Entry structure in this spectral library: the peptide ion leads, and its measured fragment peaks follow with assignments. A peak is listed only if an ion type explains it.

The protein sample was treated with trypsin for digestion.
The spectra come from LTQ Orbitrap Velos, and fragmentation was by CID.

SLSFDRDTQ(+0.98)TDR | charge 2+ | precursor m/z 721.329
391.193 269 y3
437.704 53 y7-H2O^2+
438.198 51 y7-NH3^2+
446.709 999 y7^2+
520.237 35 y4
577.752 30 y9^2+
578.259 32 y9^2+ isotope
603.271 73 y5-H2O
612.758 73 y10-NH3^2+
621.282 831 y5
712.323 160 precursor-H2O^2+
736.309 98 y6
821.377 657 b7
892.414 32 y7
990.408 41 y8-NH3
1023.465 49 a9
1051.467 284 b9
1224.509 75 y10-NH3
1249.527 46 b11-H2O
1250.509 38 b11-NH3
1267.539 556 b11
Assignment confidence: very strong